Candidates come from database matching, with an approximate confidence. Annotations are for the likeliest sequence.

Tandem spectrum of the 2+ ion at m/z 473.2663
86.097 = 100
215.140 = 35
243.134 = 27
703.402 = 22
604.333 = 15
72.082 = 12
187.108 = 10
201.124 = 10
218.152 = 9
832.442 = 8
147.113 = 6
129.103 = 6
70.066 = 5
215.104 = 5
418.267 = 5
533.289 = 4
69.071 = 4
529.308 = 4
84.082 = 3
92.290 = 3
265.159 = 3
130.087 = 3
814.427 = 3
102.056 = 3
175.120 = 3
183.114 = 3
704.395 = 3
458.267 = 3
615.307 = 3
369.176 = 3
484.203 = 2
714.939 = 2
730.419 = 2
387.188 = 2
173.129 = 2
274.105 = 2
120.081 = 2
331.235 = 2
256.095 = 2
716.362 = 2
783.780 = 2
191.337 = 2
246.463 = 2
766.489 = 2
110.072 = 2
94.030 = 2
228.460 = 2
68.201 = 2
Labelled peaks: 72.082 imm V | 84.082 imm K-NH3 | 86.097 imm L/I | 102.056 imm E | 129.103 y1-H2O | 130.087 y1-NH3 | 147.113 y1 | 201.124 y2-NH3 | 215.140 a2 | 218.152 y2 | 243.134 b2 | 256.095 internal ADS-H2O | 274.105 internal ADS | 331.235 y3 | 387.188 internal ADSL | 418.267 y4 | 533.289 y5 | 604.333 y6 | 615.307 b6 | 703.402 y7 | 814.427 y8-H2O | 832.442 y8
ID: IEVADSLAK, 99%
Modified residues: none
Error: +0.2 ppm
Matched intensity: 79%
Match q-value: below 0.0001

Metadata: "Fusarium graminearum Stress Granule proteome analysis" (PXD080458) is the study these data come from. Taxon: Fusarium graminearum. Conditions of this sample: extract: stress granule-enriched fraction. Digestion was done with trypsin. The instrument used was Q Exactive.